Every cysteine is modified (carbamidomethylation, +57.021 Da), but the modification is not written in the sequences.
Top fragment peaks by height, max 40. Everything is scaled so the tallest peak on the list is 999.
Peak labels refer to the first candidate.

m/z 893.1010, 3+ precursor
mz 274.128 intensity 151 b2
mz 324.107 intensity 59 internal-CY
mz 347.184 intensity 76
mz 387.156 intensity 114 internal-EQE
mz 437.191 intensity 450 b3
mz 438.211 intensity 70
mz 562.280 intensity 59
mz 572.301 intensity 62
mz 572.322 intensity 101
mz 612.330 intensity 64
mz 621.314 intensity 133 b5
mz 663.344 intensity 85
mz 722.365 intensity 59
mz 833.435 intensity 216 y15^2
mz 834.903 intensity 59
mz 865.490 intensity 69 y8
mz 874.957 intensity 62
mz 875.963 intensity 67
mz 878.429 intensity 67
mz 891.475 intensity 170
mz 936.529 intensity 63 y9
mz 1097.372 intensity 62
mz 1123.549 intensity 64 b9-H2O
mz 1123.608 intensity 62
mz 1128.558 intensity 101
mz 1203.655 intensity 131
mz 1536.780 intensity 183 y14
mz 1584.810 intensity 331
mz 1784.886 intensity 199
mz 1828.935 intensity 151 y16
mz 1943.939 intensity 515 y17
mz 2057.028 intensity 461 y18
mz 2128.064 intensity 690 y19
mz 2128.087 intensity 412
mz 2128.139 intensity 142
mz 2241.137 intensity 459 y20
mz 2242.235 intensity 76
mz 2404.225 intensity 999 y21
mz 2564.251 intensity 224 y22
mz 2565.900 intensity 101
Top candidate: LCYIALDYEQELETAKTSSSVEK
How sure: 90%
Modifications: only the fixed ones
Formula: C116H185N27O43S
Mass error: -1.1 ppm
Explained intensity: 66%
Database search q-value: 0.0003
Precursor neutral mass: 2676.281 Da

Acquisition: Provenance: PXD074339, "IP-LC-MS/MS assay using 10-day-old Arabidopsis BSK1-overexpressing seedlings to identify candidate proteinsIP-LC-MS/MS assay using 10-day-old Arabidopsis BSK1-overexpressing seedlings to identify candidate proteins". organism=Arabidopsis thaliana. Experimental condition: material: seedlings; time: 10 days; extract: anti-GFP immunoprecipitation. The sample was digested using trypsin. Instrument = timsTOF Pro; fragmentation = CID.